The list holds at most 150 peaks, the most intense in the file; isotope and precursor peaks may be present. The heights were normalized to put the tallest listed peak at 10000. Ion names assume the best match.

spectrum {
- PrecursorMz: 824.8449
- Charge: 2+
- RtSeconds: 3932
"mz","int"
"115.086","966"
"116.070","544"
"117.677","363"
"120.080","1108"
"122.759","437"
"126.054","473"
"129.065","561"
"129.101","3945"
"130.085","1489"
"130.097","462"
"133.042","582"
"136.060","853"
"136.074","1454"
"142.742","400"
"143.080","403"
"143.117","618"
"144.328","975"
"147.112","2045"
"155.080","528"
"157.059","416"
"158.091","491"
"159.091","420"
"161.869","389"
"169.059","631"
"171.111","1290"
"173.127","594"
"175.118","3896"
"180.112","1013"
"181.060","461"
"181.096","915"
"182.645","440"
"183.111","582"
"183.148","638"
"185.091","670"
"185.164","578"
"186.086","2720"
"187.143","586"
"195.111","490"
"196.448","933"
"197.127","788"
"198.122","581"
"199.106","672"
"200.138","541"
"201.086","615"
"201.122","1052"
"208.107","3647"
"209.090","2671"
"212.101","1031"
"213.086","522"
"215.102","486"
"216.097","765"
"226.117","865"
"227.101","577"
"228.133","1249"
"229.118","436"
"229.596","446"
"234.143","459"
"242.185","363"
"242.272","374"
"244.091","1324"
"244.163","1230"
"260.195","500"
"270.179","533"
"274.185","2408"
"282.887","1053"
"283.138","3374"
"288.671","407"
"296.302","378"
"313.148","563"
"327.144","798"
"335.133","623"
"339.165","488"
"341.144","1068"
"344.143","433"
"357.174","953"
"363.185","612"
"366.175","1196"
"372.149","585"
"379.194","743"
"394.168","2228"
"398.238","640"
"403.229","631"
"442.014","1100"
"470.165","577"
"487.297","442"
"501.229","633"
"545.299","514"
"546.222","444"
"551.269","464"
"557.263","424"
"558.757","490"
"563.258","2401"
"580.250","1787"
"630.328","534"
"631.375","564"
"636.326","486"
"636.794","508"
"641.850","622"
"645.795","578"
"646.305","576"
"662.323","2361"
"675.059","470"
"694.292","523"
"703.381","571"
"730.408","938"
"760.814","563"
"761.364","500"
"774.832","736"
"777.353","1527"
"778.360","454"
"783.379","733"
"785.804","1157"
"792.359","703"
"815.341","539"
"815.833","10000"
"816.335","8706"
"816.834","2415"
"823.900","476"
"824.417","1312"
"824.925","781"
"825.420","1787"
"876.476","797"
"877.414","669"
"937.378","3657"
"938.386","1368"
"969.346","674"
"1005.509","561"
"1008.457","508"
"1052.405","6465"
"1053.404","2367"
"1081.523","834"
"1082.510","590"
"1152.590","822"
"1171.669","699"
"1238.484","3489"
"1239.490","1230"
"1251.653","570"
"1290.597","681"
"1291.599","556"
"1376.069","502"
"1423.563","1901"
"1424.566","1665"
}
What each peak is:
175.118 y1 +R
274.185 y2 +V
403.229 y3 +E
563.258 y4 +C[Carbamidomethyl]
662.323 y5 +V
777.353 y6 +D
937.378 y7 +C[Carbamidomethyl]
1052.405 y8 +D
1238.484 y9 +W
1423.563 y11 +GQ
760.814 y12(2+) +P
226.117 b2 +QP
283.138 b3 +G
158.091 y1-NH3
208.107 b2-H2O
209.090 b2-NH3
394.168 b4-NH3
580.250 b5-NH3
694.292 b6-H2O
969.346 b8-H2O
198.122 a2
815.833 parent-H2O(2+)
155.080 internal PG
186.086 internal GQ
201.122 internal EV-CO
215.102 internal DV
229.118 internal EV
133.042 imm(C(cam))
159.091 imm(W)
778.360 y6 isotope
816.335 parent-H2O(2+) isotope
816.834 parent-H2O(2+) 2nd isotope
938.386 y7 isotope
1053.404 y8 isotope
1239.490 y9 isotope
1424.566 y11 isotope
Peptide: QPGQWDC[Carbamidomethyl]DVC[Carbamidomethyl]EVR
Certainty: 99%
Chemical formula: C67H101N21O24S2 | Mass error: -1.0 ppm | Share of listed intensity explained: 51% | From protein: E3 SUMO-protein ligase RanBP2 (RANBP2, A0A671X3V7) | Location: 1548-1560
Likely interfering peptide: AVVQVFEGTSGIDAKK (2+), giving y1 147.112, b2 171.111, b3 270.179, b4 398.238, y6 631.375, y9 876.476, y10 1005.509, y12 1251.653

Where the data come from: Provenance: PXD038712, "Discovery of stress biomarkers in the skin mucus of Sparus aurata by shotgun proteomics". The sample was prepared from Sparus aurata. Conditions of this sample: material: skin mucus; treatment: hypoxia. Proteins were subjected to digestion with trypsin. Instrument = Q Exactive.